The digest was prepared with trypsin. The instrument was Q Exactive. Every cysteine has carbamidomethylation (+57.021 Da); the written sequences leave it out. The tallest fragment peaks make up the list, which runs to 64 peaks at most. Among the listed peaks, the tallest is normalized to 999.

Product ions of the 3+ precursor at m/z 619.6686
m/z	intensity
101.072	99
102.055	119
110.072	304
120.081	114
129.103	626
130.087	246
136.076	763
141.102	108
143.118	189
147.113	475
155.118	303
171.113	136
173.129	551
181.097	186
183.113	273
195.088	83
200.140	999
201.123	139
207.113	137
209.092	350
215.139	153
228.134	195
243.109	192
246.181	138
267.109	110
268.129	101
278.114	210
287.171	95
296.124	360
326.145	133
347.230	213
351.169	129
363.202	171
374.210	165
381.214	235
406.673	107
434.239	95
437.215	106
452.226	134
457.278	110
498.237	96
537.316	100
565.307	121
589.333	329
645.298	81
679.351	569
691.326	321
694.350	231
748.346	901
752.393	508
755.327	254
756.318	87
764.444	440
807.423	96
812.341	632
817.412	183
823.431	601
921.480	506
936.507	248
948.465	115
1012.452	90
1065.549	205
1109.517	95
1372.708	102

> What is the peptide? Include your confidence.
  NLKEHGIELAYNQTVK: secure, 99%

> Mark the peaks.
147.11	y1
246.18	y2
347.23	y3
589.33	y5
752.39	y6
823.43	y7
936.51	y8
1065.55	y9
1372.71	y12
228.13	b2
679.35	b6
921.48	b8
129.10	y1-H2O
130.09	y1-NH3
457.28	y4-H2O
200.14	a2
143.12	internal GI-CO
171.11	internal GI
173.13	internal TV-CO
183.11	internal TV-H2O
195.09	internal HG
201.12	internal TV
243.11	internal NQ
267.11	internal EH
278.11	internal YN
437.22	internal EHGI
452.23	internal KEHG
101.07	Imm-Q
102.06	Imm-E
110.07	Imm-H
136.08	Imm-Y

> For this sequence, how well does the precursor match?
The calculated value is m/z 619.6670, and the resulting error is +2.6 ppm.

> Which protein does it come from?
NADH oxidase (TPE_0842, S5ZYX1, Treponema pedis), residues 212 to 227.

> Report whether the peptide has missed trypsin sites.
Yes; the enzyme missed 1, after K3.